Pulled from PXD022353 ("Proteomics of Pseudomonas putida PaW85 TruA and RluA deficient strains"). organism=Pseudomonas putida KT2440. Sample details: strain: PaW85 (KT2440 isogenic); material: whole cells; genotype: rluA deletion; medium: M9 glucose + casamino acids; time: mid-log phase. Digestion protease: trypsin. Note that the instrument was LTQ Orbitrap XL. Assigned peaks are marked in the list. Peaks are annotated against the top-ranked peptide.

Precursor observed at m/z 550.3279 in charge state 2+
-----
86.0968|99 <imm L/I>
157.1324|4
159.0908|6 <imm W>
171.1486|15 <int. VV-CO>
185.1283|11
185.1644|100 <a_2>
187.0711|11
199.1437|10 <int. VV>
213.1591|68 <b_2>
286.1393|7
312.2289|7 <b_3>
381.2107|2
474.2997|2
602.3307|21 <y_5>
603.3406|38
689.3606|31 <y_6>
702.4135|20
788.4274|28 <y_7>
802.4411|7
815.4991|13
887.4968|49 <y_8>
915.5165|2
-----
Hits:
#1 LVVVSPWATK | fairly high, 90%
Elemental formula: C53H86N12O13
Share of listed intensity explained: 79%
Backbone bonds with an ion: 4 of 9
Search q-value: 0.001
Protein: Mannosyltransferase (PP_1780, Q88LZ6)
Protein positions: 822-831
Observed mass: 1098.641 Da
Order not fixed by the main ion series: L1-V2, P6-K10